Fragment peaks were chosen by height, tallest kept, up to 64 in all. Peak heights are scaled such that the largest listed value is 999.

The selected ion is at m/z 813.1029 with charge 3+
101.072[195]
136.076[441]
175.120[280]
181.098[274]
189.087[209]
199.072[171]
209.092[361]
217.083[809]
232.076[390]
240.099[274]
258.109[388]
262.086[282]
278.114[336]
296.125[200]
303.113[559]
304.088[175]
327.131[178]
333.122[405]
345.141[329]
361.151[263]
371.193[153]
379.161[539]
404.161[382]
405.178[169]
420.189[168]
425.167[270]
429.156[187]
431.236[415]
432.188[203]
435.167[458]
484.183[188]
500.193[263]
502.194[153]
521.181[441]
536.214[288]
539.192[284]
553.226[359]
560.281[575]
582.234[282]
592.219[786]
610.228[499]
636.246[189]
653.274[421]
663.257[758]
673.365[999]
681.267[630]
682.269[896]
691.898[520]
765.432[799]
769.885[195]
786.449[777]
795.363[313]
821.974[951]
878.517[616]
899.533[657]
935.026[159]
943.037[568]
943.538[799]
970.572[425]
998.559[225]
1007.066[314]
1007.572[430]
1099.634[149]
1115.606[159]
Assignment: [-17.0265]-QPSEQELLFRQQALLLEQQR [99%]
Formula: C107H173N31O34 | Monoisotopic mass: 2436.2761 Da | Bonds covered: 15 of 19 | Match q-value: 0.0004 | Protein match: Histone deacetylase 4 (HDAC4, P56524) | Observed mass: 2436.287 Da | Order taken from the database: Q1-P2, R10-Q12
Peak identities:
101.072[195] (imm Q)
136.076[441] (?)
175.120[280] (y1)
181.098[274] (a2)
189.087[209] (int(SE-CO))
199.072[171] (int(SE-H2O))
209.092[361] (b2)
217.083[809] (int(SE))
232.076[390] (?)
240.099[274] (int(EQ-H2O))
258.109[388] (int(EQ))
262.086[282] (?)
278.114[336] (b3-H2O)
296.125[200] (b3)
303.113[559] (?)
304.088[175] (?)
327.131[178] (int(SEQ-H2O))
333.122[405] (?)
345.141[329] (int(SEQ))
361.151[263] (?)
371.193[153] (int(QEL))
379.161[539] (?)
404.161[382] (?)
405.178[169] (?)
420.189[168] (?)
425.167[270] (b4)
429.156[187] (?)
431.236[415] (y3)
432.188[203] (?)
435.167[458] (?)
484.183[188] (?)
500.193[263] (?)
502.194[153] (?)
521.181[441] (?)
536.214[288] (?)
539.192[284] (?)
553.226[359] (b5)
560.281[575] (y4)
582.234[282] (?)
592.219[786] (?)
610.228[499] (?)
636.246[189] (?)
653.274[421] (?)
663.257[758] (?)
673.365[999] (y5)
681.267[630] (?)
682.269[896] (b6)
691.898[520] (y11^2)
765.432[799] (y12^2)
769.885[195] (b13^2)
786.449[777] (y6)
795.363[313] (?)
821.974[951] (y13^2)
878.517[616] (y14^2)
899.533[657] (y7)
935.026[159] (?)
943.037[568] (y15^2)
943.538[799] (y15^2 isotope)
970.572[425] (y8)
998.559[225] (y16-NH3^2)
1007.066[314] (y16^2)
1007.572[430] (y16^2 isotope)
1099.634[149] (?)
1115.606[159] (?)

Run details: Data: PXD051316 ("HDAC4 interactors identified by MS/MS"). Sample species: Homo sapiens. Proteolytic enzyme: trypsin. Tandem mass spectra were obtained by HCD.